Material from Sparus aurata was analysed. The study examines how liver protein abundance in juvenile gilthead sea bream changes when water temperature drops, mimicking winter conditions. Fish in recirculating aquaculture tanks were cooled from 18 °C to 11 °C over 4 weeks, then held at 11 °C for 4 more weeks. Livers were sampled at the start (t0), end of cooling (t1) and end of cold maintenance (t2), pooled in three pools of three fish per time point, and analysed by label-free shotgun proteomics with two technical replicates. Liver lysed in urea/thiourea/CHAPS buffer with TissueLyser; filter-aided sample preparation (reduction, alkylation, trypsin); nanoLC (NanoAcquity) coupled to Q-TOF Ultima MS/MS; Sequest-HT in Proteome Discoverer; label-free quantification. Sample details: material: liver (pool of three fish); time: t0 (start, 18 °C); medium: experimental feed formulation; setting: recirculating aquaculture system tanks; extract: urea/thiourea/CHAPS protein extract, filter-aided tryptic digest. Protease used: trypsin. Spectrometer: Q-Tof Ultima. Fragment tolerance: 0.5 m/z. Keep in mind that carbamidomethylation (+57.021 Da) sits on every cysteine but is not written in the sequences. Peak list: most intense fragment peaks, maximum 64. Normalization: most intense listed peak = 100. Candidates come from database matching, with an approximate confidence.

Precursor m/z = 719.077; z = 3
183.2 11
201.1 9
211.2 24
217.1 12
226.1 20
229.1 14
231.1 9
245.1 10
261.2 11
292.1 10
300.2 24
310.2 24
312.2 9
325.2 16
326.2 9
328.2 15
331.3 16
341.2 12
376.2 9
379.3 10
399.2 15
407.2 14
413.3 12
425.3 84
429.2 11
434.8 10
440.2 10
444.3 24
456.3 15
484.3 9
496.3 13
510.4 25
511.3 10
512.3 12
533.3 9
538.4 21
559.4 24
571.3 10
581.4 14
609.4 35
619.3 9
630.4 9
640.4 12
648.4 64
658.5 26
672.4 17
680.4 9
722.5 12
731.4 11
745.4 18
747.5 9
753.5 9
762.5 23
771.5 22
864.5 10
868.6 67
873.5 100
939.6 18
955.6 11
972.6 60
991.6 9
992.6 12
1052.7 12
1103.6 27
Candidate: KIYQDPQVMLAPLVDIALK 99%
Modifications: none
Share of listed intensity explained: 43%
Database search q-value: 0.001
Protein: Phosphoglucomutase 1 (efcab7, A0A671W698)
Location: 586-604
Neutral mass: 2154.209 Da
Order not shown by the fragments: K1-Q4, A17-K19
Peak labels: 331.3 (y3), 434.8 (y8²⁺), 444.3 (y4), 533.3 (b4), 559.4 (y5), 630.4 (b5-H2O), 648.4 (b5), 658.5 (y6), 745.4 (b6), 753.5 (y7-H2O), 771.5 (y7), 868.6 (y8), 873.5 (b7), 939.6 (y9), 955.6 (b8-NH3), 972.6 (b8), 1052.7 (y10), 1103.6 (b9)